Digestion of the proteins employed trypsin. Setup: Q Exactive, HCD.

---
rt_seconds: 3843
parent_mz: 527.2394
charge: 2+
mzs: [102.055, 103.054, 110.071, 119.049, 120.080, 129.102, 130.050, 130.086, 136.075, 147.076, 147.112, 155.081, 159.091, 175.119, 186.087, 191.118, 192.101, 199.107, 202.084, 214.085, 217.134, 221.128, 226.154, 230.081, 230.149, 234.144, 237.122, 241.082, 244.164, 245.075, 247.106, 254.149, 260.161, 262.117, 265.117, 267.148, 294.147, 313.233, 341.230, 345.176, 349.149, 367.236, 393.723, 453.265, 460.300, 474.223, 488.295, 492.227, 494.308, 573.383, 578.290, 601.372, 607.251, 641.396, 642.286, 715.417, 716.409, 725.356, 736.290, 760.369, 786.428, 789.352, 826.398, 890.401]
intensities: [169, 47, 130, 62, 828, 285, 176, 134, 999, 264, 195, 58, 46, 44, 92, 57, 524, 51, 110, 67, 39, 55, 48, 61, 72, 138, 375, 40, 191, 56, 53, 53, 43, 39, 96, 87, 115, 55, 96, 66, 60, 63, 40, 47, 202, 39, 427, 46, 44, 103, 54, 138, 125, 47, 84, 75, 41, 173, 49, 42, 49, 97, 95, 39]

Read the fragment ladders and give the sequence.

The uncharged mass of the precursor at m/z 527.2394 (2+) is 1052.464 Da.

The y ladder begins at 19.018 (water plus a proton) and is read from the C-terminus:
y1 147.112: +128.094 = K
y2 294.147: +147.035 = M(+15.99)
y? 642.286: +348.139 = residues left unassigned
y? 789.352: +147.066 = F
y? 890.401: +101.049 = T
From the end of the y ladder to the whole peptide (MH+): 163.07 = Y

That gives YTF[gap 348.139]M[Oxidation]K; these steps do not settle the rest.

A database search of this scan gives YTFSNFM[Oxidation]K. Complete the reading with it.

- SNF: calculated 348.143, observed 348.139
The whole peptide comes to 1052.464 Da, against 1052.464 measured.

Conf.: almost certain
Peak labels: F immonium 120.080, y1-H2O 129.102, y1-NH3 130.086, Y immonium 136.075, y1 147.112, y2-CH4SO 230.149, a2 237.122, b2-H2O 247.106, b2 265.117, y2 294.147, int. FSN 349.149, y5-CH4SO 578.290, y5 642.286, y6-CH4SO 725.356, y6 789.352, y7 890.401